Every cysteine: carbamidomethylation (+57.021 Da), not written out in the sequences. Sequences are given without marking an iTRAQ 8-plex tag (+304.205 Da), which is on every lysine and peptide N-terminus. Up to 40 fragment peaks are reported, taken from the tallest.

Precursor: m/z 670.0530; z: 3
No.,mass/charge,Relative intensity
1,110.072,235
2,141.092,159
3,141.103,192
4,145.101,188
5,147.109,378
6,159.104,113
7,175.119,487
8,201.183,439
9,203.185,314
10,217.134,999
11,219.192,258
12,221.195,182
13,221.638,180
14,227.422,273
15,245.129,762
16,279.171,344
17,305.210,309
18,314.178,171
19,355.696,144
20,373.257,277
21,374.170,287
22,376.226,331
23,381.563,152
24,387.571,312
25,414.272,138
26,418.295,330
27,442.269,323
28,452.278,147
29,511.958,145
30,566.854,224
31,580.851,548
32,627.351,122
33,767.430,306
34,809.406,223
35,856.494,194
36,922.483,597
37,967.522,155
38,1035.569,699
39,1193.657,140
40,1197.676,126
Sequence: HANTKPFEVPFL - 0.99
Monoisotopic mass: 2007.1403 Da
Precursor mass error: -1.6 ppm
Explained intensity: 31%
Bonds covered: 6 of 11
Source protein: ADP-sugar pyrophosphatase (NUDT5, A0A452EKH5)
Specificity: one end was not made by the enzyme
Assignments:
ion	m/z
immonium H	110.072
b1++	221.638
y2	279.171
cleaved tag	305.210
b3++	314.178
b4-H2O++	355.696
PFE internal	374.170
y3	376.226
a1	414.272
b1	442.269
b5++	580.851
b3	627.351
b8++	767.430
b10-H2O++	856.494

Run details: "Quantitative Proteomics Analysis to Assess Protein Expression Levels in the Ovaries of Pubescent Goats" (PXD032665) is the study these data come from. Organism of origin: Capra hircus. Sample details: strain: Anhui white goat; material: ovary; itraq mix: prepubertal and pubertal ovaries. The protease here was trypsin. The spectra were recorded on Q Exactive HF.